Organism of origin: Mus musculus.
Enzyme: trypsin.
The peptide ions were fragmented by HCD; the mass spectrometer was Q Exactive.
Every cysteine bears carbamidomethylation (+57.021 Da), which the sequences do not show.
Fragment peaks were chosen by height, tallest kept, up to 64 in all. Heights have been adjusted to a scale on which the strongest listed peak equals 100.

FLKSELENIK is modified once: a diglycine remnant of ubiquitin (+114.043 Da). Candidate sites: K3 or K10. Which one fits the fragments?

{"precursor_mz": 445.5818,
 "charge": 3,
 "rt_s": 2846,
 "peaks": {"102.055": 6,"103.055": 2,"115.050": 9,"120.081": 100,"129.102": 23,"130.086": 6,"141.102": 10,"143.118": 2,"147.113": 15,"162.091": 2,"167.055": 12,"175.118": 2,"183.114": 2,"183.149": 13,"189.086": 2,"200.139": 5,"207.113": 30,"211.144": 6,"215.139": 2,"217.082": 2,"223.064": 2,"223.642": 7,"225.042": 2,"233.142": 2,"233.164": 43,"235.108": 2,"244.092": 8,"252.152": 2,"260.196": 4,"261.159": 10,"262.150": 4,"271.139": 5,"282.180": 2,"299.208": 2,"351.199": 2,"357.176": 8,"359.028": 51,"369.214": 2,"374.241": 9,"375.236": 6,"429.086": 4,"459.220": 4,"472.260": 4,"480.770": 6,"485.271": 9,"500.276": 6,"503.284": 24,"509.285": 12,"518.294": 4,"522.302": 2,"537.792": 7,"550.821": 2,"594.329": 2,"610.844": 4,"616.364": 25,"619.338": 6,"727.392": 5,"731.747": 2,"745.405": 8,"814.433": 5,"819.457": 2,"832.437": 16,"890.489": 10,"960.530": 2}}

K3 bears the modification, and the peptide is FLK(+114.04)SELENIK. K3 fits y4 at 503.284, y5 at 616.364 and y7 at 832.437; the alternative, K10, fails to.

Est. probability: 99%
Labelled peaks:
120.081 F immonium
233.164 a2
616.364 y5
503.284 y4
129.102 y1-H2O
832.437 y7
147.113 y1
261.159 b2
374.241 y3
485.271 y4-H2O
745.405 y6
244.092 int EN
357.176 int LEN
537.792 y8++
102.055 E immonium
130.086 y1-NH3
727.392 y6-H2O
260.196 y2
459.220 int K(+114.04)SE
189.086 int SE-CO
252.152 b3++
217.082 int SE
594.329 y9++